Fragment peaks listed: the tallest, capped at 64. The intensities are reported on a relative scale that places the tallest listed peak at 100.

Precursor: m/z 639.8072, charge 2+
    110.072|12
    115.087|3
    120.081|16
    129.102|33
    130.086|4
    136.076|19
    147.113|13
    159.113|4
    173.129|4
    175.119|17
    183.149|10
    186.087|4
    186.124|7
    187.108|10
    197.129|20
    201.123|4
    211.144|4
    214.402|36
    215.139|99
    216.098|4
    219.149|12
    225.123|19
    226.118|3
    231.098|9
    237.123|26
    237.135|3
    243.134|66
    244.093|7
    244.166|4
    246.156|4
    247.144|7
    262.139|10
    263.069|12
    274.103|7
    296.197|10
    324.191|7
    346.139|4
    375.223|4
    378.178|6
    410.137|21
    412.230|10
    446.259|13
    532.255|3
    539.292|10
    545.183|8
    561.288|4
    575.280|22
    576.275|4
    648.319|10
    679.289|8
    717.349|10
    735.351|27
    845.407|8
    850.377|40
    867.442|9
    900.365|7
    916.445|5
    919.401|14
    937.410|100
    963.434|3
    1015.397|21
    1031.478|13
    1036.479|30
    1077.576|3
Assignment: ELVSN(deam)SSDAIDK
Conf.: 70%
Alternative assignments: ELVSN(deam)SSDALDK (25%)
Observed mass: 1277.600 Da
Fragment ions (top candidate): 937.410: y(9); 215.139: a(2); 243.134: b(2); 850.377: y(8); 129.102: y(1)-H2O; 1036.479: y(10); 735.351: y(7); 575.280: y(11)²⁺; 225.123: b(2)-H2O; 919.401: y(9)-H2O; 446.259: y(4); 147.113: y(1); 187.108: int. VS; 648.319: y(6); 262.139: y(2); 324.191: b(3)-H2O; 274.103: int. SDA; 159.113: int. VS-CO; 375.223: y(3); 561.288: y(5); 130.086: y(1)-NH3

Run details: Recorded for this sample: organism: microbial mat metagenome (Epsilon- and Gammaproteobacteria); material: filamentous microbial biofilm; setting: shallow-water marine gas vent, about 3 m depth; extract: total protein, Laemmli buffer and urea, in-gel trypsin digest; method: label-free nanoLC-MS/MS, C18, Q Exactive HF, data-dependent acquisition. Proteolysis: trypsin.